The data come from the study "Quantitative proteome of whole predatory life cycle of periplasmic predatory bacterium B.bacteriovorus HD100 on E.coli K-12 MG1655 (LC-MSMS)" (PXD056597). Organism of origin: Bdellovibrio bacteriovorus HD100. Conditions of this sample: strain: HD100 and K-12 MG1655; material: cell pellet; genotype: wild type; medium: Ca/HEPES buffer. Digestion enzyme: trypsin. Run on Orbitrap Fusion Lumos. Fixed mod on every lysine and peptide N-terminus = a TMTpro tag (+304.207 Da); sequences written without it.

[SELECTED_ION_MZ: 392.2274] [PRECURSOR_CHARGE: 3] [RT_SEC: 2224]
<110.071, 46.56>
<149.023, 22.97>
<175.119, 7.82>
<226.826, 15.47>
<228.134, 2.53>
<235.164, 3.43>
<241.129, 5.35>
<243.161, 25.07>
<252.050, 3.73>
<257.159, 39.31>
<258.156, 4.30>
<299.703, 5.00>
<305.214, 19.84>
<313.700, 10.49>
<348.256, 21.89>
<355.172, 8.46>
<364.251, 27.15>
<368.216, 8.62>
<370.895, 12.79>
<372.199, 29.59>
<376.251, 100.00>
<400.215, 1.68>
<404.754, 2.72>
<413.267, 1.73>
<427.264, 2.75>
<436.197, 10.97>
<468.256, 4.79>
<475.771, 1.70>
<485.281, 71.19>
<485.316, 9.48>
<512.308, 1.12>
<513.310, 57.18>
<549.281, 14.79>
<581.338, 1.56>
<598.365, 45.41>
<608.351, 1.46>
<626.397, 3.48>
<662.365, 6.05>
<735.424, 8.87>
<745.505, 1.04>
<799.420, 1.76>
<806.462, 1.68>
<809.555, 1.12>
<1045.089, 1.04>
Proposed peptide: AHLLNM(+15.99)R (confident)
Modified residues: oxidation on M6
Calculated monoisotopic mass: 1173.6613 Da
Share of listed intensity explained: 80%
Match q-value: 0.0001
Taxon: Bdellovibrio bacteriovorus
Observed mass: 1173.660 Da
Stretches of unproven order: none
Explained peaks: b1 (376.251) | y4-CH4SO (485.281) | b2 (513.310) | imm(H) (110.071) | y5-CH4SO (598.365) | b2++ (257.159) | y3-CH4SO (372.199) | a1 (348.256) | whole tag (305.214) | y4 (549.281) | parent-CH4SO+++ (370.895) | y3 (436.197) | b3++ (313.700) | a2 (485.316) | y6-CH4SO (735.424) | y6-CH4SO++ (368.216) | y1 (175.119) | y5 (662.365) | y2-CH4SO (258.156) | b3 (626.397) | b5++ (427.264) | LN internal (228.134) | y6 (799.420) | y6++ (400.215)